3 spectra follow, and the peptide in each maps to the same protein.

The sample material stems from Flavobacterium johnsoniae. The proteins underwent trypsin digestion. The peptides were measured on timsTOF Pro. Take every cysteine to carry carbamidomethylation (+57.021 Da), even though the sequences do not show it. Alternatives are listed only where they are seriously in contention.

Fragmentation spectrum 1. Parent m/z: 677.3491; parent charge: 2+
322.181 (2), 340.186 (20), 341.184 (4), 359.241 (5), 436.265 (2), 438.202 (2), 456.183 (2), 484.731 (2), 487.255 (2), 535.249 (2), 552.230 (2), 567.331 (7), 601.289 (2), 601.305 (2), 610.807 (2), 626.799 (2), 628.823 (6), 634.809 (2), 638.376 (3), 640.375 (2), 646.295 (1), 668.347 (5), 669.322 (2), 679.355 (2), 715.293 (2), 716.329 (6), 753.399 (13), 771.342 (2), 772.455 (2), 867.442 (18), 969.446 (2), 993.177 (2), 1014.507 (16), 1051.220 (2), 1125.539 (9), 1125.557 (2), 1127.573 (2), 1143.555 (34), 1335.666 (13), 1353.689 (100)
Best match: PIEFNDAHAALR (confidence 0.99)
Peak annotations: 359.241 is y3 +ALR | 567.331 is y5 +HA | 638.376 is y6 +A | 753.399 is y7 +D | 867.442 is y8 +N | 1014.507 is y9 +F | 1143.555 is y10 +E | 628.823 is y11^2+ +I | 340.186 is b3 +PIE | 487.255 is b4 +F | 601.305 is b5 +N | 716.329 is b6 +D | 1125.539 is y10-H2O | 322.181 is b3-H2O | 668.347 is prec-H2O^2+ | 1353.689 is prec

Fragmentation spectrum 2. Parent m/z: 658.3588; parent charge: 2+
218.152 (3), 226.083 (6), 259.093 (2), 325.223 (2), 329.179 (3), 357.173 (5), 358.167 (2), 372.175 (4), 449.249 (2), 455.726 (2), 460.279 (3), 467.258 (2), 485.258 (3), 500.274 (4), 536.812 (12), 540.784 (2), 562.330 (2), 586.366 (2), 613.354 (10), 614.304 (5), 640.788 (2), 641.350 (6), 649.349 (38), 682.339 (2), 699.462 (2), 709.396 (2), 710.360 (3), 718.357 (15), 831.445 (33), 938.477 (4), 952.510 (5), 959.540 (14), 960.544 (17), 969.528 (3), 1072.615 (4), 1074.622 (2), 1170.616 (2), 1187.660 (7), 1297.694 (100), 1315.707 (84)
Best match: QDIKLEELEAK (confidence 0.99)
Peak annotations: 218.152 is y2 +AK | 460.279 is y4 +LE | 718.357 is y6 +EE | 831.445 is y7 +L | 959.540 is y8 +K | 1072.615 is y9 +I | 536.812 is y9^2+ | 1187.660 is y10 +D | 357.173 is b3 +QDI | 969.528 is b8 | 485.258 is b8^2+ | 1170.616 is y10-NH3 | 226.083 is b2-H2O | 467.258 is b4-H2O | 709.396 is b6-H2O | 710.360 is b6-NH3 | 952.510 is b8-NH3 | 540.784 is b9-H2O^2+ | 329.179 is a3 | 649.349 is prec-H2O^2+ | 1315.707 is prec | 372.175 is int LEE | 500.274 is int KLEE | 960.544 is y8 iso1

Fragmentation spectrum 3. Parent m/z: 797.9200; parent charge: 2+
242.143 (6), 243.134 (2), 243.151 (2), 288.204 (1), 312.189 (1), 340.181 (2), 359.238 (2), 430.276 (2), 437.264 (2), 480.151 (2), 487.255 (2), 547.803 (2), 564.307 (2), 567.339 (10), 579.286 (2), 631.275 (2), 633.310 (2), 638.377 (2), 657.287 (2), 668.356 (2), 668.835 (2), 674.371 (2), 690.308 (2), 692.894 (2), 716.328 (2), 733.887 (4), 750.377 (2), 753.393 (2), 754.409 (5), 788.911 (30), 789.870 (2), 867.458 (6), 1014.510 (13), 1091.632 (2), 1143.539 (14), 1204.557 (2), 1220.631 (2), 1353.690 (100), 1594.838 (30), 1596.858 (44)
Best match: QLPIEFNDAHAALR (confidence 0.99)
Peak annotations: 288.204 is y2 +LR | 359.238 is y3 +A | 430.276 is y4 +A | 567.339 is y5 +H | 638.377 is y6 +A | 753.393 is y7 +D | 867.458 is y8 +N | 1014.510 is y9 +F | 1143.539 is y10 +E | 1353.690 is y12 +PI | 733.887 is y13^2+ +L | 668.356 is y12-H2O^2+ | 668.835 is y12-NH3^2+ | 564.307 is b5-NH3 | 788.911 is prec-H2O^2+ | 1594.838 is prec | 243.134 is int IE | 487.255 is int PIEF | 716.328 is int PIEFND

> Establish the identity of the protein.
Uncharacterized protein (SAMN05444388_11124, A0A1M5T826).

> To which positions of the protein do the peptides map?
QLPIEFNDAHAALR (164-177), PIEFNDAHAALR (166-177), QDIKLEELEAK (425-435).

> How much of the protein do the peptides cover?
4% (25 of 602 residues).